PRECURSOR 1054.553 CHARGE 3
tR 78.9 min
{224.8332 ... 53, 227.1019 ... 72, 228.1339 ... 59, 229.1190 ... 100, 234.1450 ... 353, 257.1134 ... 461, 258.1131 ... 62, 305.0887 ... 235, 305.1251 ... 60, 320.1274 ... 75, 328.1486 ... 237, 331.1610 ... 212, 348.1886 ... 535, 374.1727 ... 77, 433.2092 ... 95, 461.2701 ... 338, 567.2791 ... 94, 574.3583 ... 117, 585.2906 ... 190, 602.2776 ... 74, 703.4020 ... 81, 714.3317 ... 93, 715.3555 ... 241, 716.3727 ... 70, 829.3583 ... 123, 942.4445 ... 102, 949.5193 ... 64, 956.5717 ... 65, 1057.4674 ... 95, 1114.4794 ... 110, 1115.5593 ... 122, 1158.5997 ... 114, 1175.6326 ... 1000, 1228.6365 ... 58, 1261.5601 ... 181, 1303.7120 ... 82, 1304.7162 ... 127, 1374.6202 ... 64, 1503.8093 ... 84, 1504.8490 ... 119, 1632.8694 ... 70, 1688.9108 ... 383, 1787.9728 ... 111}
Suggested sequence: (fo)-DLAKEEDIDGFLVGGASLKPEFVEIINSK, 0.90
Modifications: formylation on the N-terminus
Elemental formula: C142H225N33O48
Backbone bonds with an ion: 19 of 28
Species: Sordaria macrospora
Observed mass: 3160.637 Da
Order taken from the database: D1-L2, K4-E5, G14-L18, P20-E21, F22-V23, S28-K29
Matched peaks: 227.1019 (internal PE), 228.1339 (internal IN), 229.1190 (a2), 234.1450 (y2), 257.1134 (b2), 328.1486 (b3), 331.1610 (y3-NH3), 348.1886 (y3), 374.1727 (internal PEF), 433.2092 (internal IDGF), 461.2701 (y4), 567.2791 (b5-H2O), 574.3583 (y5), 585.2906 (b5), 703.4020 (y6), 714.3317 (b6), 829.3583 (b7), 942.4445 (b8), 949.5193 (y8), 1057.4674 (b9), 1114.4794 (b10), 1158.5997 (y10-NH3), 1175.6326 (y10), 1261.5601 (b11), 1303.7120 (y11), 1304.7162 (y11 isotope), 1374.6202 (b12), 1688.9108 (y16), 1787.9728 (y17)

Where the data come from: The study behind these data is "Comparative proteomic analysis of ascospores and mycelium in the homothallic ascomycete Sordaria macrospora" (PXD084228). The biological source of the sample is Sordaria macrospora. Sample conditions: genotype: wild type; medium: SWG medium. Cleaved with trypsin. Recorded with HCD fragmentation (instrument: Q Exactive HF).